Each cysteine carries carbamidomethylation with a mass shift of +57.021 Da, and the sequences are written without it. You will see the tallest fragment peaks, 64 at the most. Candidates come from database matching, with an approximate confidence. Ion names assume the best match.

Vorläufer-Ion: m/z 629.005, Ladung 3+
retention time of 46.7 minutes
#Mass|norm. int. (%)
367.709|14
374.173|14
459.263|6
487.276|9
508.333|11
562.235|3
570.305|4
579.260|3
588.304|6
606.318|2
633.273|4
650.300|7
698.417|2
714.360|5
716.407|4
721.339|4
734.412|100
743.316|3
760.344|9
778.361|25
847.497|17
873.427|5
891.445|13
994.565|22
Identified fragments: 734.412 is y6+; 367.709 is y6++; 847.497 is y7+ +I; 994.565 is y8+ +F; 579.260 is b5+; 650.300 is b6+ +A; 721.339 is b7+ +A; 778.361 is b8+ +G; 891.445 is b9+ +I; 716.407 is y6-H2O+; 714.360 is b8-CH4SO+; 760.344 is b8-H2O+; 873.427 is b9-H2O+; 374.173 is internal-PEF; 588.304 is internal-PEFLT
Hits: {"W(kyn)AM(ox)LGAAGIFIPEFLTK": 0.35}

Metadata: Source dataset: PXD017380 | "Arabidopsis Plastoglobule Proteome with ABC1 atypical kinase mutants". Organism(s): Arabidopsis thaliana. Sample conditions: strain: Col-0; time: 2.5 weeks growth; medium: soil, 16 hour photoperiod. Proteolysis was carried out with trypsin. The instrument used was Q Exactive.